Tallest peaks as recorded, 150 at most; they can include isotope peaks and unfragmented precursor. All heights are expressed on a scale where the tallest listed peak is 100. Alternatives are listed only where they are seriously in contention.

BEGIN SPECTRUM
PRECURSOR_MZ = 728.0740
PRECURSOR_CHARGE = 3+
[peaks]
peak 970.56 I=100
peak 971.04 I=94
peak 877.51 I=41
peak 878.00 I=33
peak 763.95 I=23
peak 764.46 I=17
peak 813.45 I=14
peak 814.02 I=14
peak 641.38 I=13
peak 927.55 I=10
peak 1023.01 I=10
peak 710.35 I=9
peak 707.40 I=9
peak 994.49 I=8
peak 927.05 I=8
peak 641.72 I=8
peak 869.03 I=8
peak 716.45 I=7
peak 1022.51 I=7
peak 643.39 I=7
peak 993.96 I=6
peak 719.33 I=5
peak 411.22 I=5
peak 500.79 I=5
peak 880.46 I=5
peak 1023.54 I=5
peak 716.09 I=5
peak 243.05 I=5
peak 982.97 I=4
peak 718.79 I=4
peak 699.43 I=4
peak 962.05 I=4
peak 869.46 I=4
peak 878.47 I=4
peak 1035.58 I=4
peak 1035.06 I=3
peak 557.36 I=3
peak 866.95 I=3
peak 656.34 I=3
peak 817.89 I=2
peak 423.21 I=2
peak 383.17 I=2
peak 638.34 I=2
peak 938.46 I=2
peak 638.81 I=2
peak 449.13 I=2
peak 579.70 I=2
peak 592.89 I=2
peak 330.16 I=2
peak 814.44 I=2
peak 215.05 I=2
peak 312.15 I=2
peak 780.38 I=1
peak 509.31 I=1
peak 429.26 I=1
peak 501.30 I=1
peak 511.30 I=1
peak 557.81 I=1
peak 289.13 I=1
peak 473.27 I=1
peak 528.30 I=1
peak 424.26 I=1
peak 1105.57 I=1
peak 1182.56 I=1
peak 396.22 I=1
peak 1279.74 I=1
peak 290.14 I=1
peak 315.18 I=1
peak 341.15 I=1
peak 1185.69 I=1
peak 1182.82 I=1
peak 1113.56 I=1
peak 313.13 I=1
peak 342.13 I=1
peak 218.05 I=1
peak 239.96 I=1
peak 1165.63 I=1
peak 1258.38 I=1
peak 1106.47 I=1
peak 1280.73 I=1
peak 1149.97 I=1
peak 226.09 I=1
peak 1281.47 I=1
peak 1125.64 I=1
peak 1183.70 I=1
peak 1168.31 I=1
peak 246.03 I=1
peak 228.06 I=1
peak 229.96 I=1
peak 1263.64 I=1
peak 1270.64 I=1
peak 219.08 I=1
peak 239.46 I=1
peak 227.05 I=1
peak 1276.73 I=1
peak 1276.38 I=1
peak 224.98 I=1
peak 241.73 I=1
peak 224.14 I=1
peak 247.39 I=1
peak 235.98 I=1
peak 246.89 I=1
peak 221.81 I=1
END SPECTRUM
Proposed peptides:
* LESVQVLQTALPSDLDRVAK (confidence 0.99)
Precursor error: -0.1 ppm
Bond coverage: 10 of 19
Protein match: Protein HflK (BAE27_14625, A0A1E7YSV5)
Protein positions: 227-246
Observed mass: 2181.200 Da
Residues the ladder does not order: T9-L11, P12-V18, A19-K20
Fragment annotation:
243.05	b2+
411.22	b4-H2O+
500.79	y9++
638.34	b6-H2O+
641.38	y18-H2O+++
643.39	y12++
656.34	b6+
707.40	y13++
763.95	y14++
813.45	y15++
877.51	y16++
880.46	b8-NH3+
927.05	y17++
970.56	y18++
982.97	b18++
1035.06	y19++

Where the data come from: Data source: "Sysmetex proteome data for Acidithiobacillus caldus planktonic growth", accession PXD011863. This one is from Acidithiobacillus caldus. Digest: trypsin. Acquired on LTQ Orbitrap Elite. Fragment tolerance: 0.5 m/z.